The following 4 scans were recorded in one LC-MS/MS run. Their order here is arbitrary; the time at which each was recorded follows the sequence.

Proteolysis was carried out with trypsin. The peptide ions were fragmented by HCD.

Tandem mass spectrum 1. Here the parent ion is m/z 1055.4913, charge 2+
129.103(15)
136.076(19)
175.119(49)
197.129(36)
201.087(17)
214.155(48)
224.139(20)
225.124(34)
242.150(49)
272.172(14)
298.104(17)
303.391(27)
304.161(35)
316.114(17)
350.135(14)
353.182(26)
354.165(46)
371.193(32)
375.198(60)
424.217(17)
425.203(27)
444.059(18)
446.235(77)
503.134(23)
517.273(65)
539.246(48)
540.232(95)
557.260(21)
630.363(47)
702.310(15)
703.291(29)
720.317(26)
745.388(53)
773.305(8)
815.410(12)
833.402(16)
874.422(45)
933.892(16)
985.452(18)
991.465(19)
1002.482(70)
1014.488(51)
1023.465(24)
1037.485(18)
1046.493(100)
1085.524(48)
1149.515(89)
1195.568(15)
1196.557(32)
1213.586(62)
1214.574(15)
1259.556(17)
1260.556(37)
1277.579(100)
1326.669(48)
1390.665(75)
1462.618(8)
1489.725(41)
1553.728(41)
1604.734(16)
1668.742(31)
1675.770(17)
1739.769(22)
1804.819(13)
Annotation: [(136.076, "immonium Y"), (175.119, "y1"), (201.087, "internal-EA"), (214.155, "a2"), (224.139, "b2-H2O"), (225.124, "b2-NH3"), (242.150, "b2"), (298.104, "internal-EAD-H2O"), (304.161, "y2"), (316.114, "internal-EAD"), (350.135, "internal-ADY"), (353.182, "b3-H2O"), (354.165, "b3-NH3"), (371.193, "b3"), (375.198, "y3"), (424.217, "b4-H2O"), (425.203, "b4-NH3"), (446.235, "y4"), (517.273, "y5"), (539.246, "b5-H2O"), (540.232, "b5-NH3"), (557.260, "b5"), (630.363, "y6"), (702.310, "b6-H2O"), (703.291, "b6-NH3"), (720.317, "b6"), (745.388, "y7"), (833.402, "b7"), (874.422, "y8"), (985.452, "y9-NH3"), (991.465, "y17++"), (1002.482, "y9"), (1046.493, "p-H2O++"), (1085.524, "y10-CH4SO"), (1149.515, "y10"), (1213.586, "y11-CH4SO"), (1259.556, "y11-H2O"), (1260.556, "y11-NH3"), (1277.579, "y11"), (1326.669, "y12-CH4SO"), (1390.665, "y12"), (1462.618, "b12-H2O"), (1489.725, "y13-CH4SO"), (1553.728, "y13"), (1668.742, "y14"), (1739.769, "y15")]
Peptide matches:
#1 QLEADYLQM(+15.99)QEDLAAAER (99%)
Recorded at 55.8 min

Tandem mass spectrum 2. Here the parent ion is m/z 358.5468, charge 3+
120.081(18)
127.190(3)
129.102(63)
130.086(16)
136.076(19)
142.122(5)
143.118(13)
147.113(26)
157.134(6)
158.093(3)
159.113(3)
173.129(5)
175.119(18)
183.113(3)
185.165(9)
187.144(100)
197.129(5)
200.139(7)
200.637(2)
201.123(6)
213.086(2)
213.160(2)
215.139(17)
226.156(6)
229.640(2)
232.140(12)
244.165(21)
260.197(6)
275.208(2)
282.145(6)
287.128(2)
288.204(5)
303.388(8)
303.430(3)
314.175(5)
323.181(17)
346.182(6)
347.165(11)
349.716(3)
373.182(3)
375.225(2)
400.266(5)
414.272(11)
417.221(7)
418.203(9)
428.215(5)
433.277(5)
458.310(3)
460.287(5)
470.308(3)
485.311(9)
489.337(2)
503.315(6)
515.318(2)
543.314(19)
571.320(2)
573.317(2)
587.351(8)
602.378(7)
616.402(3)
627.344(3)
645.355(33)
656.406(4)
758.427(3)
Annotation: [(129.102, "y1-H2O"), (130.086, "y1-NH3"), (147.113, "y1"), (187.144, "a2"), (197.129, "b2-H2O"), (215.139, "b2"), (275.208, "y2"), (314.175, "y6-H2O++"), (323.181, "y6++"), (433.277, "y4"), (627.344, "y6-H2O"), (645.355, "y6")]
Peptide matches:
#1 TITLPDGTKK (98%)
Recorded at 54.9 min

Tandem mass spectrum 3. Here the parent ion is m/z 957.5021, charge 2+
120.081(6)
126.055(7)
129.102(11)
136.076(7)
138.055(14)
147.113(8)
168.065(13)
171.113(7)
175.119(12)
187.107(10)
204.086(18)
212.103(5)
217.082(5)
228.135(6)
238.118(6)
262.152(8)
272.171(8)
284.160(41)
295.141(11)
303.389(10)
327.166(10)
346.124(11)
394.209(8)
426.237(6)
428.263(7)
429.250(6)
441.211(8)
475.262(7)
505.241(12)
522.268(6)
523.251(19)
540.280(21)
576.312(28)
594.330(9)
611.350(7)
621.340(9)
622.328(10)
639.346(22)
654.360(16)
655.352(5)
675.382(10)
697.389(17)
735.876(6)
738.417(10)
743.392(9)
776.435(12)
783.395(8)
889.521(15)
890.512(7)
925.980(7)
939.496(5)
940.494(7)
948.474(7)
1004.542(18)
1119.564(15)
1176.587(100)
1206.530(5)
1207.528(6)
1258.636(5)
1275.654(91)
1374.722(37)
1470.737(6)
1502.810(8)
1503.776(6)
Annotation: [(129.102, "a2"), (175.119, "y1"), (187.107, "internal-VS"), (212.103, "internal-GGP"), (228.135, "internal-QV"), (262.152, "y2"), (327.166, "internal-PTQ"), (394.209, "b5-H2O"), (426.237, "internal-PTQV"), (475.262, "y4"), (522.268, "b6-H2O"), (523.251, "b6-NH3"), (540.280, "b6"), (576.312, "y5"), (611.350, "a7"), (621.340, "b7-H2O"), (622.328, "b7-NH3"), (639.346, "b7"), (675.382, "y6"), (738.417, "b8"), (743.392, "y14-NH3++"), (776.435, "y7"), (889.521, "y8"), (1004.542, "y9"), (1119.564, "y10"), (1176.587, "y11"), (1258.636, "y12-NH3"), (1275.654, "y12"), (1374.722, "y13")]
Peptide matches:
#1 VGGPTQVVGDDLTVTNVSR (99%)
Recorded at 54.9 min

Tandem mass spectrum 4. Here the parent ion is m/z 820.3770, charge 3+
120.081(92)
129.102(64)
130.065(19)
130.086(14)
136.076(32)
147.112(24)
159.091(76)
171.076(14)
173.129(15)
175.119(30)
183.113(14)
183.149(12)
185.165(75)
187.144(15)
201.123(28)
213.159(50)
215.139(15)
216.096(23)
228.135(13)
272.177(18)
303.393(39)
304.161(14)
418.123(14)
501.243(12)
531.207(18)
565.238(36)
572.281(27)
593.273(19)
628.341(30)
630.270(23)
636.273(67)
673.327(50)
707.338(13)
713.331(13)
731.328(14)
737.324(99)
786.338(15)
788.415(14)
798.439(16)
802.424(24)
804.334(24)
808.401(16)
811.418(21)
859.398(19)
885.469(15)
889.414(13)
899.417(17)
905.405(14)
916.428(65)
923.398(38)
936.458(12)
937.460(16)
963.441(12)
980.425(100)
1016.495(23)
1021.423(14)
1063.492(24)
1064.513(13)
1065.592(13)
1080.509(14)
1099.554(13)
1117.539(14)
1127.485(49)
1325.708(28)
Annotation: [(120.081, "immonium F"), (159.091, "immonium W"), (173.129, "internal-VT-CO"), (175.119, "y1"), (183.113, "internal-VT-H2O"), (185.165, "a2"), (201.123, "internal-VT"), (213.159, "b2"), (216.096, "internal-SQ"), (304.161, "y2"), (418.123, "internal-PC(+57.02)C(+57.02)"), (501.243, "y4-CH4SO"), (531.207, "internal-PC(+57.02)C(+57.02)I"), (565.238, "y4"), (572.281, "y5-CH4SO"), (630.270, "internal-PC(+57.02)C(+57.02)IV"), (636.273, "y5"), (673.327, "y6-CH4SO"), (737.324, "y6"), (804.334, "b7"), (859.398, "y7-CH4SO"), (899.417, "b8-H2O"), (916.428, "y8-CH4SO"), (923.398, "y7"), (980.425, "y8"), (1016.495, "b9"), (1063.492, "y9-CH4SO"), (1117.539, "b10"), (1127.485, "y9")]
Peptide matches:
#1 LVSSPC(+57.02)C(+57.02)IVTSQFGWTANM(+15.99)ER (99%)
Recorded at 67.0 min